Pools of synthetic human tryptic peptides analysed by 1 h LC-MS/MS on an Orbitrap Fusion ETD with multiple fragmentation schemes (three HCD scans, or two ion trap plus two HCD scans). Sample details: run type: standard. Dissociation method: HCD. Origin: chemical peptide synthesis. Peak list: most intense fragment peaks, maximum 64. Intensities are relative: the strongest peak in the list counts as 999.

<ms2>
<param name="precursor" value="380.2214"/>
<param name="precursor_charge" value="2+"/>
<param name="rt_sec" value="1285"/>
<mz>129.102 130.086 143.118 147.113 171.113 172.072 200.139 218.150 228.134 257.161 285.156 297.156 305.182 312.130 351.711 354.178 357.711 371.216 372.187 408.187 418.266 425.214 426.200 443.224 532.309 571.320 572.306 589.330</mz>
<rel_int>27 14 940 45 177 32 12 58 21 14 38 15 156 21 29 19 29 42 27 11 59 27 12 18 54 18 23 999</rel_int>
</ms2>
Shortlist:
  GLGNISAK [99%]
Calculated monoisotopic mass: 758.4287 Da | Precursor mass error: -0.5 ppm | Matched intensity: 94% | Bonds covered: 7 of 7 | Observed mass: 758.428 Da | Order not fixed by the main ion series: none
Peak annotations: {"129.10": "y1-H2O", "130.09": "y1-NH3", "143.12": "a2", "147.11": "y1", "171.11": "b2", "172.07": "int GN", "200.14": "a3", "218.15": "y2", "228.13": "b3", "285.16": "int LGN", "305.18": "y3", "351.71": "y7^2", "371.22": "precursor-H2O^2", "372.19": "int GNIS", "418.27": "y4", "532.31": "y5", "571.32": "y6-H2O", "572.31": "y6-NH3", "589.33": "y6"}